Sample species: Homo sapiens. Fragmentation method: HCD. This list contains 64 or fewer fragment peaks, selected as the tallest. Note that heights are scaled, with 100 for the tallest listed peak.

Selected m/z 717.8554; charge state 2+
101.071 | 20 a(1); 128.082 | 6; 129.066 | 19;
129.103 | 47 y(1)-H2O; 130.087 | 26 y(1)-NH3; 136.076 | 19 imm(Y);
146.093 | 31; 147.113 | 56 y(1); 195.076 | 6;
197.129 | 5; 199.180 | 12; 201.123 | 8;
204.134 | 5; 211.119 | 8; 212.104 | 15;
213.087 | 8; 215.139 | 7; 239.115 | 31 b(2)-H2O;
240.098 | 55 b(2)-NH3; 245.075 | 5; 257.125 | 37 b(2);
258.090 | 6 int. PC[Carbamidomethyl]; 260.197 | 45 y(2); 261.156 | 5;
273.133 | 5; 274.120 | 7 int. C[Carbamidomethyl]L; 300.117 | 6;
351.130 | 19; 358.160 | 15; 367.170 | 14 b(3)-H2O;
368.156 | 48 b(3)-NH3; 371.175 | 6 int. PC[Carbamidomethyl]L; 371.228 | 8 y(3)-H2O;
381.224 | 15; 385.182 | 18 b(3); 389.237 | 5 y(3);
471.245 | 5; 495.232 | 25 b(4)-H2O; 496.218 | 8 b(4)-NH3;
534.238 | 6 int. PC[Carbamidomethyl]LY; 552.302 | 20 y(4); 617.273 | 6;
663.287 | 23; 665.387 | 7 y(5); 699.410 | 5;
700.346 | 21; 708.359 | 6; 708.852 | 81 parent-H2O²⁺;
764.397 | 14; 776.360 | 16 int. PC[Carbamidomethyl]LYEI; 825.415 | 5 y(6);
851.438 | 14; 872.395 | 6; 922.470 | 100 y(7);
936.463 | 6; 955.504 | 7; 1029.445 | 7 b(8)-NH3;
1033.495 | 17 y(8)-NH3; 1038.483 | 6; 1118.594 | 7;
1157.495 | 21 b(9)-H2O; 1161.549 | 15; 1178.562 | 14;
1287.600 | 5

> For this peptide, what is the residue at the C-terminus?
K, that is, lysine.

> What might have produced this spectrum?
QQQQPC[Carbamidomethyl]LYEIK (very strong)